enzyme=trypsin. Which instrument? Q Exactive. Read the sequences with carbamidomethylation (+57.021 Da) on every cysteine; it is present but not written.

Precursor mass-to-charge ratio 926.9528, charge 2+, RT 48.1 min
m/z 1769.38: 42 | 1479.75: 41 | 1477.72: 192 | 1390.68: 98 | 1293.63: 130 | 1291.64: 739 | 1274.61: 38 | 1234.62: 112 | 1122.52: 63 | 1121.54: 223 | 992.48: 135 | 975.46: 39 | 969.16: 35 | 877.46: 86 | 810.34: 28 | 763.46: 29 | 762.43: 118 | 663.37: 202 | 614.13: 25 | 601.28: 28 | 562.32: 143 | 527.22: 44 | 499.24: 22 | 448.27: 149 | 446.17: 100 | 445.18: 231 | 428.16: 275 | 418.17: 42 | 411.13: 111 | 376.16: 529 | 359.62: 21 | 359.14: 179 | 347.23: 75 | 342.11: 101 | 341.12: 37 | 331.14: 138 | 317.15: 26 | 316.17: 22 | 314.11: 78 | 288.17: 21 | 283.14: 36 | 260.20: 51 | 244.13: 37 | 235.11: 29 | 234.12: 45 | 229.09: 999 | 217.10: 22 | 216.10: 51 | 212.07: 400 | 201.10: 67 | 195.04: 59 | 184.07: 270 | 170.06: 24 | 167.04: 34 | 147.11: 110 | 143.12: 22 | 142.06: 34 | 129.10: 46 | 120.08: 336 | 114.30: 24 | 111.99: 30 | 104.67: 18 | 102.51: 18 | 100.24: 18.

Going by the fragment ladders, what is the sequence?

Charge 2+ and m/z 926.9528 put the neutral mass of the precursor at 1851.891 Da.

The y ladder begins at 19.018 (water plus a proton) and is read from the C-terminus:
y1 147.11: +128.09 = K
y2 260.20: +113.09 = L/I
y3 347.23: +87.03 = S
y4 448.27: +101.04 = T
y5 562.32: +114.05 = N
y6 663.37: +101.05 = T
y7 762.43: +99.06 = V
y8 877.46: +115.03 = D
y10 1121.54: +244.08 = perhaps D + E, or M(+15.99) + P (order unknown)
y11 1234.62: +113.08 = L/I
y12 1291.64: +57.02 = G
From the last y ion to the whole peptide (MH+): 561.26 = an unresolved gap

For the b series, read from the N-terminus and start from a proton (1.007):
b2 229.09: +228.08 = perhaps M + P, or N + N (order unknown)
b3 376.16: +147.07 = F

From b 376.16, y 1291.64 and the neutral mass: 186.11 = perhaps S + V (order unknown)

What the steps support is (228.08 Da)F(186.11 Da)GL(244.08 Da)DVTNTSLK; they leave the rest open. L = Leu or Ile.

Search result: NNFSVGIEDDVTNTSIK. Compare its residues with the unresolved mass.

The gap of 228.08 is NN, calculated 228.086.
The gap of 186.11 is SV, calculated 186.100.
The gap of 244.08 is ED, calculated 244.070.
Peptide mass: 1851.885 Da (calculated).

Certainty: 0.99
Marked peaks: 147.11 is y1, 260.20 is y2, 347.23 is y3, 448.27 is y4, 562.32 is y5, 663.37 is y6, 762.43 is y7, 877.46 is y8, 1121.54 is y10, 1234.62 is y11, 1291.64 is y12, 229.09 is b2, 376.16 is b3, 129.10 is y1-H2O, 975.46 is y9-NH3, 1274.61 is y12-NH3, 212.07 is b2-NH3, 359.14 is b3-NH3, 445.18 is b4-H2O, 201.10 is a2, 216.10 is internal TN, 217.10 is internal FS-H2O, 235.11 is internal FS, 244.13 is internal SVG, 317.15 is internal TNT, 120.08 is immonium F